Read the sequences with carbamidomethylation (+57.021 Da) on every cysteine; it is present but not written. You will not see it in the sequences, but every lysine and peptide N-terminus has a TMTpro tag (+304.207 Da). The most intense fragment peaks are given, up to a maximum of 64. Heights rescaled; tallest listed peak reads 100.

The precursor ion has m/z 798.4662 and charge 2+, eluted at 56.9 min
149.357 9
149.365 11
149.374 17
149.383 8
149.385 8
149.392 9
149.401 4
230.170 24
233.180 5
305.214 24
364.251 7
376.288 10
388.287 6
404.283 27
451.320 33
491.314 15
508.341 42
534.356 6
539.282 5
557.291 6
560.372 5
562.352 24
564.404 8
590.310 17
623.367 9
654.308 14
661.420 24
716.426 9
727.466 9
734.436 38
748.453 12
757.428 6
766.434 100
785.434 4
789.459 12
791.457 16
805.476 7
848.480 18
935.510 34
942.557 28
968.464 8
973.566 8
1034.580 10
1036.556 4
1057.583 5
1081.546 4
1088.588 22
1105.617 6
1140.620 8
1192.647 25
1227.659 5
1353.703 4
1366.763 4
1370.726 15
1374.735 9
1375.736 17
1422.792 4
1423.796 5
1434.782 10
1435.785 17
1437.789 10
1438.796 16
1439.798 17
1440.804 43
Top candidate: VSAVSGPADGK (99%)
PTMs: only the fixed ones; Elemental formula: C57[13C]14H120N14[15N]4O22; Precursor error: +0.2 ppm; Share of listed intensity explained: 41%; Backbone bonds with an ion: 9 of 10; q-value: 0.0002; Protein match: Centrosome-associated protein ALMS1 (ALMS1, Q8TCU4); Protein positions: 837-847; Taxon: Homo sapiens; Stretches of unproven order: P7-A8
Fragment matches:
m/z 305.21: cleaved tag
m/z 376.29: a1
m/z 404.28: b1
m/z 451.32: y1
m/z 491.31: b2
m/z 508.34: y2
m/z 534.36: a3
m/z 562.35: b3
m/z 623.37: y3
m/z 661.42: b4
m/z 748.45: b5
m/z 789.46: parent-H2O++
m/z 791.46: y5
m/z 805.48: b6
m/z 848.48: y6
m/z 935.51: y7
m/z 973.57: b8
m/z 1034.58: y8
m/z 1088.59: b9
m/z 1105.62: y9
m/z 1192.65: y10

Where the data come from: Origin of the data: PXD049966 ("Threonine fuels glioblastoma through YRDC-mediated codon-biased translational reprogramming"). Species of origin: Homo sapiens. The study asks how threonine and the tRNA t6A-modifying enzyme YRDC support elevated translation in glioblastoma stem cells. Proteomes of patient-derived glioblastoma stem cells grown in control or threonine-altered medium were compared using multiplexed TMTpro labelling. Sample details: strain: GSC456; material: glioblastoma stem cells; health: glioblastoma; fraction: 04. Peptides were produced with trypsin as the protease. Fragment spectra were generated by HCD and measured on Orbitrap Fusion Lumos.